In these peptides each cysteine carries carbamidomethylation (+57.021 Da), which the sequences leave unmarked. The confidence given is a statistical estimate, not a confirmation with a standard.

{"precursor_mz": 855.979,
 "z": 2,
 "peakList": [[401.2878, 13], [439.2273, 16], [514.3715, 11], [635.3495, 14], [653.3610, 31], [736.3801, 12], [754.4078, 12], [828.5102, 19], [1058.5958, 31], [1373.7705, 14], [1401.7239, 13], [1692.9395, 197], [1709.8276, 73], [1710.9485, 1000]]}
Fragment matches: 401.2878 is y3+, 439.2273 is b4+, 514.3715 is y4+, 635.3495 is b6-H2O+, 653.3610 is b6+, 754.4078 is b7+, 828.5102 is y6+, 1058.5958 is y8+, 1373.7705 is y11+, 1710.9485 is precursor+
Peptide candidates:
#1 HSLTTLTEQWIILR - 0.90
Bond coverage: 7 of 13
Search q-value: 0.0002
Source protein: Midasin (Mdn1, A2ANY6)
Residues: 4232-4245
Taxon: Mus musculus
Neutral mass: 1709.943 Da

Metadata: The sample was obtained from Mus musculus. The sample: treatment: proximity-dependent biotinylation of Lima1 interactors; extract: anti-biotin antibody enrichment of biotinylated peptides. The digest was prepared with trypsin. MS instrument: timsTOF Pro. Fragment m/z values are singly charged equivalents where a charge could be assigned, and as recorded otherwise.